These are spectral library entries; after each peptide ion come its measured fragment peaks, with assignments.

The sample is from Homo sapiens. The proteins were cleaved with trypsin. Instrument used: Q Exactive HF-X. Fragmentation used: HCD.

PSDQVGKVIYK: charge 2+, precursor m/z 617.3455
86.097   47.2 L/I immonium
101.071   14.6 Q immonium
102.055   27.5
110.071   22.4
120.081   10.0
129.102   70.0 y_1-H2O
130.086   20.0 y_1-NH3
136.076   100.0 Y immonium
143.118   24.4
147.113   45.7 y_1
157.097   13.0 a_2
171.113   30.9
173.056   31.1
175.119   22.8
185.091   11.7 b_2
204.134   10.1
228.133   13.9
235.144   22.9
246.155   31.3
300.118   12.6 b_3
302.097   28.8
310.176   24.5 y_2
334.176   28.8
428.177   12.9 b_4
536.624   18.1
566.305   15.2
568.816   12.9 y_10²⁺
584.841   10.1
589.349   18.0
611.978   13.7
612.309   12.9
707.448   19.5 y_6
713.374   10.9
717.376   13.2
800.404   49.3
803.894   31.7
832.403   23.8
899.469   16.4
1062.537   11.5
1136.632   10.1 y_10
Chance of being right: 99%

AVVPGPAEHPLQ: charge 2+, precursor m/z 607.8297
84.045   21.1 E-H2O immonium
84.081   33.5
86.097   100.0 L/I immonium
101.071   23.8 Q immonium
102.055   14.9 E immonium
104.053   16.0
110.071   34.2 H immonium
120.081   31.2
129.102   49.7
130.086   11.4
136.075   65.0
143.118   39.1 a_2
147.076   26.8 y_1
147.113   21.3
155.081   19.9 PG internal
171.113   94.2 b_2
175.119   20.2
196.144   14.7
197.128   20.1 VP internal
214.155   26.1
235.144   12.0
249.159   33.8
270.181   11.4 b_3
272.170   15.4
277.156   15.2
297.155   15.0
357.212   18.7 y_3
396.206   17.1 y_7²⁺
400.209   11.4
473.242   65.6 y_9²⁺
560.297   12.4
589.272   35.2 PGPAEH internal
641.808   21.7
675.324   12.3
774.392   11.6
791.403   14.5 y_7
799.402   11.3
848.426   13.8 y_8
937.454   21.2
945.475   54.1 y_9
Chance of being right: 99%

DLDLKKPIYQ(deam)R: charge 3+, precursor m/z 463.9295
104.053   5.8
110.072   14.3
120.081   23.3
129.102   100.0
130.086   12.7
136.076   25.0 Y immonium
143.118   19.8
147.113   17.0
175.119   17.7 y_1
183.112   6.5
183.149   8.7
187.144   15.1
199.180   12.5
201.123   98.1 a_2
215.138   8.9
227.175   5.5
229.118   15.2 b_2
242.186   6.5
253.118   6.8
257.196   7.3
288.202   13.5
339.184   6.2 y_5²⁺
344.146   8.1 b_3
359.028   10.6
360.029   20.5
361.026   18.6
427.263   12.4
430.088   12.0
431.087   14.3
433.764   13.7
467.220   11.4 y_3
523.823   6.1 y_8²⁺
573.335   10.8
581.336   21.3 y_9²⁺
645.414   6.4
676.377   6.2
677.361   35.0 y_5
702.376   8.8
714.430   8.5
805.457   8.9 y_6
Chance of being right: 98%